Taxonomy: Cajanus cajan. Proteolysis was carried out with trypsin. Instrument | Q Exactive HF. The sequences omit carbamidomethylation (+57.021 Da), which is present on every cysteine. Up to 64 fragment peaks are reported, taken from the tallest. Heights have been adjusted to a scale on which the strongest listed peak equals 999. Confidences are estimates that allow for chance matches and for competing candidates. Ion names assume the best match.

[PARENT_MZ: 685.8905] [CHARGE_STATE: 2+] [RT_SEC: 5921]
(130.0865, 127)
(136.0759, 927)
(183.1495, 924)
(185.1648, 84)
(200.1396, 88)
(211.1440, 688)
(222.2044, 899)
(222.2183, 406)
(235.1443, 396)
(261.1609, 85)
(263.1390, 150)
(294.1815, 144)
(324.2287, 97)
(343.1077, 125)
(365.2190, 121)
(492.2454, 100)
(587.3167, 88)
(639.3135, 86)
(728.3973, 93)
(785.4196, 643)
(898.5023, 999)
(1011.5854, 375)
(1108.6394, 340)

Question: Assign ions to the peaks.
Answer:
294.1815: y2 +FK
365.2190: y3 +A
728.3973: y6 +SYL
785.4196: y7 +G
898.5023: y8 +I
1011.5854: y9 +L
1108.6394: y10 +P
263.1390: b2 +VY
130.0865: y1-NH3
235.1443: a2
183.1495: int(PL-CO)
211.1440: int(PL)
324.2287: int(PLI)
136.0759: Y immonium

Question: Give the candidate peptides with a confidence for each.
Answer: VYPLIGSYLAFK 0.99

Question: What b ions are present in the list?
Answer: b2.

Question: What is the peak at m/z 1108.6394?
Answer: m/z 1108.6394: y10, the last 10 residues (PLIGSYLAFK), charge 1+.

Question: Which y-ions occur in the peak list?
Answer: y2, y3, y6, y7, y8, y9 and y10.

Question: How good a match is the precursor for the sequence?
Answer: The theoretical m/z is 685.8896, which gives an error of +1.4 ppm.